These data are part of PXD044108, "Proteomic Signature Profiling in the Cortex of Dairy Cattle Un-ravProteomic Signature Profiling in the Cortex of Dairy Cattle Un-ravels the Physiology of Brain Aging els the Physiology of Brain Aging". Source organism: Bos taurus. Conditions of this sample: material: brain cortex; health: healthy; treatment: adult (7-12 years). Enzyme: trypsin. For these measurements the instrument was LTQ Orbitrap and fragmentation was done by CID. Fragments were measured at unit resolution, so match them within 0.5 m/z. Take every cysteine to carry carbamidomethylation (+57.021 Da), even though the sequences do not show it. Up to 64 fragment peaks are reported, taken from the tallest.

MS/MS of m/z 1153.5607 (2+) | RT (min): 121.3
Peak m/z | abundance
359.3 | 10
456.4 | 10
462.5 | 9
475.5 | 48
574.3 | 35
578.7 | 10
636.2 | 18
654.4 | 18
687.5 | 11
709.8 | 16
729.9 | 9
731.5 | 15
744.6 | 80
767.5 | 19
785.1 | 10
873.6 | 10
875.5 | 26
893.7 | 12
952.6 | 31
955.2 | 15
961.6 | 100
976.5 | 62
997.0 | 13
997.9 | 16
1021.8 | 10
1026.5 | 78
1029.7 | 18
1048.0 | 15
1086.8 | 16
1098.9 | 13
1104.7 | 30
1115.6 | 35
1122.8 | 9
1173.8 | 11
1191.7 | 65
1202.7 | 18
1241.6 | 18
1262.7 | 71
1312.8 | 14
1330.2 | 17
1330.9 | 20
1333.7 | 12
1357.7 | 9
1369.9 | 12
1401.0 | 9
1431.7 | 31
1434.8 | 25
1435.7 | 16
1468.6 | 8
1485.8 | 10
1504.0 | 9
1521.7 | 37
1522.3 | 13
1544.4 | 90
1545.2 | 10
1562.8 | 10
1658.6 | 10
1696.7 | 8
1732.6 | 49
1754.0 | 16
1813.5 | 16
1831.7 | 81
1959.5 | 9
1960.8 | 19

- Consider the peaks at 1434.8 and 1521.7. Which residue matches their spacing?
  The match is serine (S): gap 86.9, residue mass 87.0.

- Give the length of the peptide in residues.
  It contains 24 residues.

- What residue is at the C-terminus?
  K, lysine.

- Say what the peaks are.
  m/z 475.5: y4
m/z 574.3: y5 +V
m/z 687.5: y6 +L
m/z 744.6: y7 +G
m/z 875.5: y8 +M
m/z 976.5: y9 +T
m/z 1104.7: y11 +GA
m/z 1191.7: y12 +S
m/z 1262.7: y13 +A
m/z 1333.7: y14 +A
m/z 1434.8: y15 +T
m/z 1521.7: y16 +S
m/z 1754.0: y18 +TM
m/z 961.6: y20++ +PA
m/z 997.0: y21++ +A
m/z 654.4: b7
m/z 1115.6: b12
m/z 1202.7: b13 +S
m/z 1330.9: b15 +GA
m/z 1431.7: b16 +T
m/z 1562.8: b17 +M
m/z 1732.6: b19 +GL
m/z 1831.7: b20 +V
m/z 1960.8: b21 +E
m/z 1029.7: y10-H2O
m/z 1086.8: y11-H2O
m/z 952.6: y20-H2O++
m/z 636.2: b7-H2O
m/z 767.5: b8-H2O
m/z 1026.5: b11-H2O
m/z 1241.6: b14-H2O
m/z 1312.8: b15-H2O
m/z 1048.0: y22++ or y10
m/z 1435.7: y15 M+1

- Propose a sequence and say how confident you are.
  1. (-17.03)-QTTAPATMSTAASGATMGLVEQAK - near certain

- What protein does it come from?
  Calcium/calmodulin-dependent protein kinase type II subunit beta (CAMK2B, Q3MHJ9), residues 319 to 342.